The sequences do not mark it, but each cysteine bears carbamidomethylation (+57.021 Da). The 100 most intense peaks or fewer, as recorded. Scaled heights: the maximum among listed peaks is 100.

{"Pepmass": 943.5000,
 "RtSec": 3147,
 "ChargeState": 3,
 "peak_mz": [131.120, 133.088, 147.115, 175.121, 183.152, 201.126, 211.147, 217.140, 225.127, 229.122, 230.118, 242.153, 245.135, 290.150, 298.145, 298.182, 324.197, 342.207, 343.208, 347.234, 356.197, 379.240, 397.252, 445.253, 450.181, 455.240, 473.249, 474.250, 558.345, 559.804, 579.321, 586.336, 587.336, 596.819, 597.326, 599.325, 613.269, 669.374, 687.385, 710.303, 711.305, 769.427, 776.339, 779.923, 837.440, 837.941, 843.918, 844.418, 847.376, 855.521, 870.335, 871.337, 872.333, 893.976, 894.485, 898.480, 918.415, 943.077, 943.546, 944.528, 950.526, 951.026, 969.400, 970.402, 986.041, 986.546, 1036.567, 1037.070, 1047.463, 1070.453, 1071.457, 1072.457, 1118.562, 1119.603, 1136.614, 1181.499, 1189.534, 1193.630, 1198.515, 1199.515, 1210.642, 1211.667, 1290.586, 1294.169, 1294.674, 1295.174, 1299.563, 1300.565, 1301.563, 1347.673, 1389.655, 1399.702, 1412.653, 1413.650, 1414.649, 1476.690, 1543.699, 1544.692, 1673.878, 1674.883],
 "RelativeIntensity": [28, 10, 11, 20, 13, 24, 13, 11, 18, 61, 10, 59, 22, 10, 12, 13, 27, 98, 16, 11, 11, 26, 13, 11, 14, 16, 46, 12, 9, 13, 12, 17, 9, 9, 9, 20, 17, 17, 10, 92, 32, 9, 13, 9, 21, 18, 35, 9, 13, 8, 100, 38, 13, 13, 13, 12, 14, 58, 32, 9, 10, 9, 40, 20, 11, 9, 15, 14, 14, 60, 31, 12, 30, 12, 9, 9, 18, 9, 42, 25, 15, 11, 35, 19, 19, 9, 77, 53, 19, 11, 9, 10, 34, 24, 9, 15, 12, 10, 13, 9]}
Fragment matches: 147.115: y1 | 347.234: y3 | 559.804: y10++ | 1347.673: y12 | 1673.878: y16 | 837.440: y16++ | 893.976: y17++ | 950.526: y18++ | 986.041: y19++ | 1036.567: y20++ | 1193.630: y23++ | 1294.169: y25++ | 242.153: b2 | 356.197: b3 | 225.127: b2-NH3 | 837.941: y16++ iso1 | 894.485: y17++ iso1 | 951.026: y18++ iso1 | 986.546: y19++ iso1 | 1037.070: y20++ iso1 | 1294.674: y25++ iso1 | 1295.174: y25++ iso2 | 1674.883: y16 iso1
Best candidate: LQNSDAQTALIGGVINDPYSHSSITVK (very high)
Calculated monoisotopic mass: 2827.4352 Da
Explained intensity: 16%
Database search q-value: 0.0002
Protein match: 3-oxoacyl-[acyl-carrier-protein] synthase 2 (fabF, A0A1D2LPD4)
Organism: Brochothrix thermosphacta
Observed mass: 2827.478 Da
Further peaks fit a co-eluting peptide: EVLMLTQTVCPYCDR (2+, m/z 942.95): 175.121: y1 | 229.122: b2 | 290.150: y2 | 342.207: b3 | 450.181: y3 | 473.249: b4 | 586.336: b5 | 687.385: b6 | 710.303: y5 | 870.335: y6 | 969.400: y7 | 1070.453: y8 | 1198.515: y9 | 1299.563: y10 | 1412.653: y11 | 1543.699: y12

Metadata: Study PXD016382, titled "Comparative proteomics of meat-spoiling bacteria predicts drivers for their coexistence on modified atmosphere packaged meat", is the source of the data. Sample conditions: material: bacterial cells; medium: meat simulation medium; time: exponential growth phase. Proteolysis was carried out with trypsin. Spectra were recorded on Q Exactive HF-X using HCD fragmentation.